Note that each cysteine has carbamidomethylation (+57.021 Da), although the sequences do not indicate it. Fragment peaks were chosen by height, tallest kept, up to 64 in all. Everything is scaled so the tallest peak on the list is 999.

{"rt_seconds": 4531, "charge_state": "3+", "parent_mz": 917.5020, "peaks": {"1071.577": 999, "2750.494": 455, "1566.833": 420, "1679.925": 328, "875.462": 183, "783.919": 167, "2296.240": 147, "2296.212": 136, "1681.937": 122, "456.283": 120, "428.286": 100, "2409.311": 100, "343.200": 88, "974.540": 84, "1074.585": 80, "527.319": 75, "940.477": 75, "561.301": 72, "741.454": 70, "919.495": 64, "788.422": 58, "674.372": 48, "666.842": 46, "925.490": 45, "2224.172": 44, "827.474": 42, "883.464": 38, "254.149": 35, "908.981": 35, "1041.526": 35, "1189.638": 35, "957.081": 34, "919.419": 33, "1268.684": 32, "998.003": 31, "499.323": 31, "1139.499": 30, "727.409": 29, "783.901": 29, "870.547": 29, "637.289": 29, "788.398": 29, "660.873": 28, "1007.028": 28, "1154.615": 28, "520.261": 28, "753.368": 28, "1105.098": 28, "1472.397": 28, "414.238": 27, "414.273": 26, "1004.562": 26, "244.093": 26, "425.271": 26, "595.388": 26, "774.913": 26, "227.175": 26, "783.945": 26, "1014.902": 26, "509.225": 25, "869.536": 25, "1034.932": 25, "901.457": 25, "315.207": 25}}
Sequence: LTGAIATIKPDEIQDLPVSNLGESLR
Confidence: more likely than not
Other candidates: ITGAIATIKPDEIQDLPVSNLGESLR (less likely)
Peak assignments for the first candidate:
- 561.301: y(5)
- 674.372: y(6)
- 788.422: y(7)
- 875.462: y(8)
- 974.540: y(9)
- 1071.577: y(10)
- 2224.172: y(20)
- 1268.684: y(24)++
- 343.200: b(4)
- 456.283: b(5)
- 527.319: b(6)
- 741.454: b(8)
- 869.536: b(9)
- 1566.833: b(15)
- 783.919: b(15)++
- 1679.925: b(16)
- 254.149: b(3)-H2O
- 774.913: b(15)-H2O++
- 428.286: a(5)
- 499.323: a(6)
- 2750.494: p
- 244.093: internal-QD
- 414.238: internal-VSNL
- 414.273: internal-ATIK

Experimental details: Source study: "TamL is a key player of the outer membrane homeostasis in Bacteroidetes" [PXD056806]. Organism: Flavobacterium johnsoniae. Recorded for this sample: medium: CYE medium. Digestion enzyme: trypsin. Acquisition instrument: timsTOF Pro.